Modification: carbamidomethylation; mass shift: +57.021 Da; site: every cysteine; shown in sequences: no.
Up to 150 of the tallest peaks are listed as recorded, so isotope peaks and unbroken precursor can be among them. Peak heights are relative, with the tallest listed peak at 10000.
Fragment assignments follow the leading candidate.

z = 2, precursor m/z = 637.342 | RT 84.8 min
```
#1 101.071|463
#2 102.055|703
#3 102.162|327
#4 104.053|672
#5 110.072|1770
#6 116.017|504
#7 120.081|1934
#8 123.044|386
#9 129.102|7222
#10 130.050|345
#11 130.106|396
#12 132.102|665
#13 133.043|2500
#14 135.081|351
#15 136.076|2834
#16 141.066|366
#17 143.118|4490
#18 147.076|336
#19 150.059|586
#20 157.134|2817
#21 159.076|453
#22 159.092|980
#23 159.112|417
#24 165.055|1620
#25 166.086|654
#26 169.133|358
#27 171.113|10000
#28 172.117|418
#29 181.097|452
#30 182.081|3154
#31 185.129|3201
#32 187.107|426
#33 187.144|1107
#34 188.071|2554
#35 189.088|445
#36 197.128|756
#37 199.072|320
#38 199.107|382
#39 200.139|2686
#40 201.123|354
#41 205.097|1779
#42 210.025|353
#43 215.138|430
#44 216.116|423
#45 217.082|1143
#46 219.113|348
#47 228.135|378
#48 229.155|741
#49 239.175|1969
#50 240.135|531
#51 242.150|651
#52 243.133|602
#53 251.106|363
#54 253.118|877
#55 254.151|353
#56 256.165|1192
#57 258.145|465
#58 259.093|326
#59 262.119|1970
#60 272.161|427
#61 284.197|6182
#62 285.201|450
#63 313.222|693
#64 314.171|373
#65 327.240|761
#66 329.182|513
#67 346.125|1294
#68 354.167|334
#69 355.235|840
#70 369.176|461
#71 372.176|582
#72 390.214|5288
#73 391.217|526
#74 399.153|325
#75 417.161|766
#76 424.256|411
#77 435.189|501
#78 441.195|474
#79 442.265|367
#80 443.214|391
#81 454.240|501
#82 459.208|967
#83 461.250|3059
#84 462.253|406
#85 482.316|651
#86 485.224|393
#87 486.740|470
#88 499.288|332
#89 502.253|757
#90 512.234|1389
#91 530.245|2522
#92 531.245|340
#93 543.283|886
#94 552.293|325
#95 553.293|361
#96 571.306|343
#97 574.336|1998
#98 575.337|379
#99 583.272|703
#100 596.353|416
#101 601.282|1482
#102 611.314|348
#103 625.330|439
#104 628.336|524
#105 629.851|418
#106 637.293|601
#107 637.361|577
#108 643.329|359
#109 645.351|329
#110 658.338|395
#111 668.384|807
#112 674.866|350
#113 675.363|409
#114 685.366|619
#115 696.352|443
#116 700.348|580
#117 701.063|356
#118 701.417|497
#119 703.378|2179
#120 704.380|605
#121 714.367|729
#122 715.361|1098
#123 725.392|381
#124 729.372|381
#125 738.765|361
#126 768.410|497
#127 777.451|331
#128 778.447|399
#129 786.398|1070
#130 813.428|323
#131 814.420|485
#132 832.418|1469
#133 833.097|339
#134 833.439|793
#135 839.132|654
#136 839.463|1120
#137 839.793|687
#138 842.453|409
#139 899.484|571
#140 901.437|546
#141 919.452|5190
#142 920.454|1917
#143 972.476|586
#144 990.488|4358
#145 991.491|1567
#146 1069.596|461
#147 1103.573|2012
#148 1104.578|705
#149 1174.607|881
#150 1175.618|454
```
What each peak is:
- y(1), 205.097
- y(2), 262.119
- y(3), 390.214
- y(4), 461.250
- y(5), 574.336
- y(6), 703.378
- y(7), 832.418
- y(8), 919.452
- y(9), 990.488
- y(10), 1103.573
- y(10)(2+), 552.293
- y(11), 1174.607
- b(2), 171.113
- b(3), 284.197
- b(4), 355.235
- b(5), 442.265
- b(6), 571.306
- b(7), 700.348
- b(8), 813.428
- b(11), 1069.596
- y(6)-H2O, 685.366
- y(8)-H2O, 901.437
- y(9)-H2O, 972.476
- y(9)-H2O(2+), 486.740
- y(10)-H2O(2+), 543.283
- b(5)-H2O, 424.256
- b(6)-H2O, 553.293
- a(2), 143.118
- a(4), 327.240
- prec-H2O(2+), 628.336
- int. AS-H2O, 141.066
- int. AL-CO, 157.134
- int. AS, 159.076
- int. AL, 185.129
- int. SE-CO, 189.088
- int. SE-H2O, 199.072
- int. AK, 200.139
- int. EL-CO, 215.138
- int. SE, 217.082
- int. EL, 243.133
- int. LAS-H2O, 254.151
- int. ALA, 256.165
- int. EE, 259.093
- int. LAS, 272.161
- int. LAK, 313.222
- int. ELA, 314.171
- int. SEE, 346.125
- int. EEL-H2O, 354.167
- int. EEL, 372.176
- int. ASEE, 417.161
- int. EELA, 443.214
- int. SEEL, 459.208
- E immonium, 102.055
- W immonium, 159.092
- b(2) M+1, 172.117
- b(3) M+1, 285.201
- y(3) M+1, 391.217
- y(4) M+1, 462.253
- y(5) M+1, 575.337
- y(6) M+1, 704.380
- y(8) M+1, 920.454
- y(9) M+1, 991.491
- y(10) M+1, 1104.578
- y(11) M+1, 1175.618
ID: VALASEELAKGW [secure]
Mods: none; Elemental formula: C58H92N14O18; Matched intensity: 56%; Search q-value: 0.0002; Protein match: Extended synaptotagmin-2 (ESYT2, A0FGR8); Taxon: Homo sapiens; Precursor neutral mass: 1272.669 Da; Stretches of unproven order: none

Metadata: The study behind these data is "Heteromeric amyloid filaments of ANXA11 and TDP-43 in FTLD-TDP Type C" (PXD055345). The sample was prepared from Homo sapiens. Sample details: material: prefrontal cortex, sarkosyl-insoluble filament extract; clinical group: FTLD-TDP type C; extract: sarkosyl-insoluble, chymotrypsin digest; fraction: 3. The proteins were cleaved with chymotrypsin. Instrument: Q Exactive Plus; fragmentation: HCD.